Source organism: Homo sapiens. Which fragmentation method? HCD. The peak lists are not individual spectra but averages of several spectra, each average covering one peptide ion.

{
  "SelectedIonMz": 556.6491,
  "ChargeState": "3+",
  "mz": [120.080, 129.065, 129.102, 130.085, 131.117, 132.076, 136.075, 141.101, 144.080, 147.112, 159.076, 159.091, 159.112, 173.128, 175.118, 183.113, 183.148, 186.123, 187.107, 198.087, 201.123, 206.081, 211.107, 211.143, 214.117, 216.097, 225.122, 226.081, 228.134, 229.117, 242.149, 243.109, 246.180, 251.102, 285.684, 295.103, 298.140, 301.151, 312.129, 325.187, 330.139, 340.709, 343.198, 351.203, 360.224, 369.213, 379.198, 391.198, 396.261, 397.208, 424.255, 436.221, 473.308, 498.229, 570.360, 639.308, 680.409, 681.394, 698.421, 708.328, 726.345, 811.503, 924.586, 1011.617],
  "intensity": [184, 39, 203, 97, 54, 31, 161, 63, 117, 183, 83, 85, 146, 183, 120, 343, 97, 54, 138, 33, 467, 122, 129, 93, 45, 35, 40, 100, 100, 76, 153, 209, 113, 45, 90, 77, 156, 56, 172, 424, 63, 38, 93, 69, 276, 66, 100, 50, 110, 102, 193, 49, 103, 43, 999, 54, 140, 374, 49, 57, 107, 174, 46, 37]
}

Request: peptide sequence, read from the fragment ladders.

Precursor m/z 556.6491 at 3+ works out to 1666.925 Da neutral mass.

y ions in order from the C-terminus, measured from water plus a proton (19.018):
y1 147.112: +128.094 = K
y2 246.180: +99.068 = V
y3 360.224: +114.044 = N
y4 473.308: +113.084 = L/I
y5 570.360: +97.052 = P
y6 698.421: +128.061 = Q
y7 811.503: +113.082 = L/I
y8 924.586: +113.083 = L/I
y9 1011.617: +87.031 = S
What is left from the last y ion to MH+: 656.32 = a gap, not read here

What the steps support is <gap 656.32>SLLQPLNVK; they leave the rest open. Any L could be I.

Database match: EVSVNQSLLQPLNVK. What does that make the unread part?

656.32 = EVSVNQ (calculated 656.313)
The peptide's calculated mass is 1666.925 Da.

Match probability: 0.99
Annotation: y5 (570.360), a2 (201.123), internal-PLN (325.187), y6-NH3 (681.394), y3 (360.224), internal-NQ (243.109), y1-H2O (129.102), internal-PLNV (424.255), y1 (147.112), y7 (811.503), internal-NQS-H2O (312.129), b3-H2O (298.140), internal-LQ (242.149), internal-VS-CO (159.112), internal-VS (187.107), b2-H2O (211.107), y2 (246.180), b7-H2O (726.345), y4 (473.308), b4-H2O (397.208), internal-LN (228.134), internal-PL-CO (183.148), y1-NH3 (130.085), internal-PL (211.143), y3-NH3 (343.198), y5^2+ (285.684), b2 (229.117), internal-NQS (330.139), internal-SVN (301.151), internal-VN-CO (186.123), b6-H2O (639.308), y6 (698.421), y8 (924.586), internal-VN (214.117), y9 (1011.617), internal-QS (216.097), internal-QS-H2O (198.087)